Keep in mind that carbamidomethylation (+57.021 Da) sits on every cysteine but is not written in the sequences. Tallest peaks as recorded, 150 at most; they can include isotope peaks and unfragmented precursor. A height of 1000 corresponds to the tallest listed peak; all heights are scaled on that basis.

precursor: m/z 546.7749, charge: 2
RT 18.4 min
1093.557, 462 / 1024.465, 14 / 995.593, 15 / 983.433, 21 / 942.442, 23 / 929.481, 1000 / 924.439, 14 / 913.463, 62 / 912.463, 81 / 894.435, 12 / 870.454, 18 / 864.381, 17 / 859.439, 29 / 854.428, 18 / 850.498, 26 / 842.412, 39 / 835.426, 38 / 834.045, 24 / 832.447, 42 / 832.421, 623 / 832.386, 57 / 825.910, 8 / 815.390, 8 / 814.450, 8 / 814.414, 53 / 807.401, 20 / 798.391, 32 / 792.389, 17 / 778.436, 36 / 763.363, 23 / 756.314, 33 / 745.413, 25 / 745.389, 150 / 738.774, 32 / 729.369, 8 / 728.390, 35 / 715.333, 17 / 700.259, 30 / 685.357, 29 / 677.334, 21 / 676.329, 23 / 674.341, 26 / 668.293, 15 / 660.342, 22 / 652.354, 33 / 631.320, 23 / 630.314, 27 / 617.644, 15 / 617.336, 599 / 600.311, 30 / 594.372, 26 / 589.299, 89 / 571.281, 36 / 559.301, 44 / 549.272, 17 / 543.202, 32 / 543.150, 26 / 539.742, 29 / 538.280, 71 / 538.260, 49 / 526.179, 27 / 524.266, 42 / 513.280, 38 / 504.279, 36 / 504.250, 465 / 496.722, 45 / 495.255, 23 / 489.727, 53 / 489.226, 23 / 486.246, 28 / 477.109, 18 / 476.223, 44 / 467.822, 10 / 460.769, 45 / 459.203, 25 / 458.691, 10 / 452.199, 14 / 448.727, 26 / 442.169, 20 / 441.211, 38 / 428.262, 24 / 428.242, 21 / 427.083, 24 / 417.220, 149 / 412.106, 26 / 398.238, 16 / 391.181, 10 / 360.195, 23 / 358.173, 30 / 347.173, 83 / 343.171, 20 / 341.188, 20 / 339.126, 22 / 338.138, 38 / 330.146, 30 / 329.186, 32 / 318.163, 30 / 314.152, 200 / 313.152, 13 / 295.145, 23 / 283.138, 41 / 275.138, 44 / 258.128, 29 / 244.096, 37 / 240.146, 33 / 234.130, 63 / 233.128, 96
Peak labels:
m/z 360.195: y3 +GQR
m/z 417.220: y4 +G
m/z 504.250: y5 +S
m/z 617.336: y6 +L
m/z 745.389: y7 +Q
m/z 832.421: y8 +S
m/z 929.481: y9 +P
m/z 476.223: b4
m/z 589.299: b5 +L
m/z 676.329: b6 +S
m/z 343.171: y3-NH3
m/z 486.246: y5-H2O
m/z 600.311: y6-NH3
m/z 814.414: y8-H2O
m/z 815.390: y8-NH3
m/z 912.463: y9-NH3
m/z 330.146: b3-H2O
m/z 571.281: b5-H2O
m/z 715.333: b7-H2O
m/z 233.128: a2
m/z 538.260: parent-NH3^2
m/z 313.152: int(PSQ)
m/z 913.463: y9-NH3+i
Candidates:
- YPSQLSGGQR (0.99)
Elemental formula: C46H73N15O16
Calculated monoisotopic mass: 1091.5360 Da
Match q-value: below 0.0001
Taxon: Caulobacter vibrioides
Precursor neutral mass: 1091.535 Da

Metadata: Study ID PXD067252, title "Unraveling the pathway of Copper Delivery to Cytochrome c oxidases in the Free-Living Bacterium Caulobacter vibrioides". The analysed material came from Caulobacter vibrioides NA1000. Experimental condition: strain: NA1000; material: whole cells. Proteins were subjected to digestion with trypsin. Acquisition was done on timsTOF Pro.